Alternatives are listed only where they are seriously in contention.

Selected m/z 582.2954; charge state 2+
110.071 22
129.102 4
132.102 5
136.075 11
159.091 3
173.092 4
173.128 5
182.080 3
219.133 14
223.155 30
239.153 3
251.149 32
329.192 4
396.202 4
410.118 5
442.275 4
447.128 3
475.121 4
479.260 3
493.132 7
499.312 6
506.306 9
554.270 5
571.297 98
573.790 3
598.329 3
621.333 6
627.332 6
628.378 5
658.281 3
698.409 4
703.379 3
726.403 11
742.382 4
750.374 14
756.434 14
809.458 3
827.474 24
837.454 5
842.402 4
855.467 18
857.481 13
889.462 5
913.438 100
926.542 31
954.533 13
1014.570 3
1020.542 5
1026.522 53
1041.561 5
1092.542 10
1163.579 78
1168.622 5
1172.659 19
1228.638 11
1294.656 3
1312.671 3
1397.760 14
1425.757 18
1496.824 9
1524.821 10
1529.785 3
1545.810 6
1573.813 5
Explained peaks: 506.31 -> y4 | 621.33 -> y5 +D | 750.37 -> y6 +E | 913.44 -> y7 +Y | 1026.52 -> y8 +L | 251.15 -> b2 +HL | 658.28 -> b5 +YED | 396.20 -> b3-18 | 223.16 -> a2 | 1163.58 -> prec | 110.07 -> immonium H | 136.08 -> immonium Y
Likeliest peptide: HLYEDLFRA
Estimated confidence: 99%
PTMs: none
Molecular formula: C54H78N14O15
Calculated mass: 1162.5771 Da
Error: -0.7 ppm
Intensity explained: 43%
Protein match: Tonsoku-like protein (TONSL, Q96HA7)
Observed mass: 1162.576 Da
Order not fixed by the main ion series: L6-A9

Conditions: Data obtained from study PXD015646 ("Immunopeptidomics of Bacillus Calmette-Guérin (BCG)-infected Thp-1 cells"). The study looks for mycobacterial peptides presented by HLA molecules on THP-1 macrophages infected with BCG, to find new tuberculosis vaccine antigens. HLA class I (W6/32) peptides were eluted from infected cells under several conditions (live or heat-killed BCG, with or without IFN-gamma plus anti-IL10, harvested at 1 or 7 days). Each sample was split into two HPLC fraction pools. The sample: organism: Homo sapiens infected with Mycobacterium bovis BCG; strain: THP-1; material: macrophage-like cells (PMA-differentiated); treatment: infection with BCG-GFP; extract: HLA class I-bound peptides (W6/32 immunoprecipitation); fraction: pooled odd HPLC fractions. The workflow contained no protease digestion step. The data come from Orbitrap Fusion Lumos.